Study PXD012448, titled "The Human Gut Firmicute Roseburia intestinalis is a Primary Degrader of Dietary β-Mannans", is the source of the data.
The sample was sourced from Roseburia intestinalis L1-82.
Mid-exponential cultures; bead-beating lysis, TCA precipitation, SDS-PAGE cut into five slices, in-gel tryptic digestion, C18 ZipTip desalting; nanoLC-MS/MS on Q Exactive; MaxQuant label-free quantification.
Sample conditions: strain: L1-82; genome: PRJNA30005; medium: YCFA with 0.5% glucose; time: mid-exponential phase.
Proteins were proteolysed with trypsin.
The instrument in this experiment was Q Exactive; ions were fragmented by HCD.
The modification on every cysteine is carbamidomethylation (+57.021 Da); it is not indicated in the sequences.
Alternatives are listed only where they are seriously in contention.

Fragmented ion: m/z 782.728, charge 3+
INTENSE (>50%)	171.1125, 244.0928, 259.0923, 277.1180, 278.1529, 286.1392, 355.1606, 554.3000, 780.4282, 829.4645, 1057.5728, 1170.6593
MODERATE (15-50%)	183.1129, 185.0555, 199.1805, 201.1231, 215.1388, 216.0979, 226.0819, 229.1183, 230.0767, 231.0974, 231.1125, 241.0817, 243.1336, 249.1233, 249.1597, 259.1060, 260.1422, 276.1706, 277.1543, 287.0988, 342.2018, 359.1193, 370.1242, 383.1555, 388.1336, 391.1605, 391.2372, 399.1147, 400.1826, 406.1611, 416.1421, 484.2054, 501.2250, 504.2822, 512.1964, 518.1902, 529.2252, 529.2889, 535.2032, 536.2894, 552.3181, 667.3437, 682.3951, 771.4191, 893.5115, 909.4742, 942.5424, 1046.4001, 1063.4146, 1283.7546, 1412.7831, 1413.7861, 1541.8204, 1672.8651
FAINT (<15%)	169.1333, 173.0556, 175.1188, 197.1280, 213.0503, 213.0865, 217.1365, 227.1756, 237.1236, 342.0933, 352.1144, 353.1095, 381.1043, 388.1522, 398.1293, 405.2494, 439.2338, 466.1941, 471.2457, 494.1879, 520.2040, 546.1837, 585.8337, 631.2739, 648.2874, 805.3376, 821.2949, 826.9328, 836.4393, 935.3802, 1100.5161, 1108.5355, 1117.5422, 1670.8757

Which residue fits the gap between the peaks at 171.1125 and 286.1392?
Measured gap 115.0267 versus residue mass 115.0269: a match to aspartate (D).

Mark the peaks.
278.1529  y2 +MK
391.2372  y3 +I
554.3000  y4 +Y
682.3951  y5 +K
829.4645  y6 +F
942.5424  y7 +I
1057.5728  y8 +D
529.2889  y8 2+
1170.6593  y9 +L
585.8337  y9 2+
1412.7831  y11 +EI
1541.8204  y12 +E
771.4191  y12 2+
1670.8757  y13 +E
909.4742  y14 2+ +F
171.1125  b2 +LG
286.1392  b3 +D
400.1826  b4 +N
529.2252  b5 +E
805.3376  b7 +FE
1063.4146  b9 +EE
260.1422  y2-H2O
536.2894  y4-H2O
826.9328  y13-H2O 2+
1108.5355  y18-NH3 2+
383.1555  b4-NH3
512.1964  b5-NH3
1046.4001  b9-NH3
287.0988  int. GDN
342.2018  int. ILD
359.1193  int. DNE
370.1242  int. EEE-H2O
388.1336  int. EEE
388.1522  int. EFE-H2O
391.1605  int. NEF
405.2494  int. KYI
406.1611  int. EFE
416.1421  int. GDNE
439.2338  int. FKY
471.2457  int. EILD
504.2822  int. DIFK
520.2040  int. NEFE
535.2032  int. EFEE
552.3181  int. IFKY
1413.7861  y11 iso1

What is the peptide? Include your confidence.
LGDNEFEEEILDIFKYIMK (confidence 99%)

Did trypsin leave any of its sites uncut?
Missed cleavage count: 1; located after K15.

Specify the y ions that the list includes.
y2, y3, y4, y5, y6, y7, y8, y9, y11, y12, y13 and y14.

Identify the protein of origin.
Shikimate kinase (aroK, C7GF23), residues 60 to 78.